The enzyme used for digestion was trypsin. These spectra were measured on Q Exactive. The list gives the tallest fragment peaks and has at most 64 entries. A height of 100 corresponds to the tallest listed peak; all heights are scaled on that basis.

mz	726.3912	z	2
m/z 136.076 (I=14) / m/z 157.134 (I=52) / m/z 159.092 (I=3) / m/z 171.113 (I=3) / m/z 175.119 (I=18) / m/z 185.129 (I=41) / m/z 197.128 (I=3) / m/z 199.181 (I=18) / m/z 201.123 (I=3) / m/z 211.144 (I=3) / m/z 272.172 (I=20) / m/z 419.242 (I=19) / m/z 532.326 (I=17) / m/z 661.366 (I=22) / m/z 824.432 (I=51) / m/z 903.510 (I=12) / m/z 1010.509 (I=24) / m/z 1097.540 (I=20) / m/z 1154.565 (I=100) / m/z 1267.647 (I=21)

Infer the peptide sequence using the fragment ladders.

With a charge of 2+, the precursor at m/z 726.3912 amounts to 1450.768 Da as a neutral molecule.

For the y series, read from the C-terminus and start from water plus a proton (19.018):
y1 175.119: +156.101 = R
y2 272.172: +97.053 = P
y3 419.242: +147.070 = F
y4 532.326: +113.084 = L/I
y5 661.366: +129.040 = E
y6 824.432: +163.066 = Y
y7 1010.509: +186.077 = W
y8 1097.540: +87.031 = S
y9 1154.565: +57.025 = G
y10 1267.647: +113.082 = L/I
Remainder from the last y ion to MH+: 184.13 = a gap that may be A + L/I (this step gives no order)

That gives [184.13 Da]LGSWYELFPR; these steps do not settle the rest. Leu and Ile weigh the same, so both are written L.

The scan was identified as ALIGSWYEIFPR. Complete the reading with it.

184.13 Da is AL, whose residues add up to 184.121.
The whole peptide comes to 1450.761 Da, against 1450.768 measured.

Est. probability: 99%
Labelled peaks: 136.08 (Imm-Y), 157.13 (a2), 159.09 (Imm-W), 171.11 (internal IG), 175.12 (y1), 185.13 (b2), 272.17 (y2), 419.24 (y3), 532.33 (y4), 661.37 (y5), 824.43 (y6), 1010.51 (y7), 1097.54 (y8), 1154.57 (y9), 1267.65 (y10)